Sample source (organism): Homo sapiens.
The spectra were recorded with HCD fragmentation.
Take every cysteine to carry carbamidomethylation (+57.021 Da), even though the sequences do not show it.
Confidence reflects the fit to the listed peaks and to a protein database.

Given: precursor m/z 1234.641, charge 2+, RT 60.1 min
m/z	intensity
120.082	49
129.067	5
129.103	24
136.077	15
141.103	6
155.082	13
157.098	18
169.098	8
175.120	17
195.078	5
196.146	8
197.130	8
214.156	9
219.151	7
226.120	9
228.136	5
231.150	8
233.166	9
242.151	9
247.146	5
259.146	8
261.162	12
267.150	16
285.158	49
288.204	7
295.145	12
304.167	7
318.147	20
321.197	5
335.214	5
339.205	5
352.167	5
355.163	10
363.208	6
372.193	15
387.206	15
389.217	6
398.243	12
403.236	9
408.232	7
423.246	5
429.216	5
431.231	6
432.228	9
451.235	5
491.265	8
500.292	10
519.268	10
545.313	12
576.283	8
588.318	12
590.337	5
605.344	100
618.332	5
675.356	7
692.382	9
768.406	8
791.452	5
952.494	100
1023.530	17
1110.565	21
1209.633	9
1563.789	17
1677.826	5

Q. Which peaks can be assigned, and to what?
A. y1 = 175.120 | y2 = 288.204 | y5 = 605.344 | y6 = 768.406 | y8 = 952.494 | y9 = 1023.530 | y10 = 1110.565 | y11 = 1209.633 | y15 = 1563.789 | y16 = 1677.826 | b2 = 157.098 | b3 = 285.158 | b4 = 398.243 | b5 = 545.313 | b6 = 692.382 | b7 = 791.452 | y4-NH3 = 491.265 | y5-NH3 = 588.318 | b6-NH3 = 675.356 | a2 = 129.103 | internal AG = 129.067 | internal PA-CO = 141.103 | internal PG = 155.082 | internal PA = 169.098 | internal QI-CO = 214.156 | internal FV-CO = 219.151 | internal PAG = 226.120 | internal VQ = 228.136 | internal IF-CO = 233.166 | internal QI = 242.151 | internal FV = 247.146 | internal IF = 261.162 | internal FF-CO = 267.150 | internal FF = 295.145 | internal YPG = 318.147 | internal PAGE = 355.163 | internal IFF = 408.232 | internal PGYL = 431.231 | immonium F = 120.082 | immonium Y = 136.077

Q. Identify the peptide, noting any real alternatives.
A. GVQIFFVNPAGEVSAPSYPGYLR
Posterior probability: 99%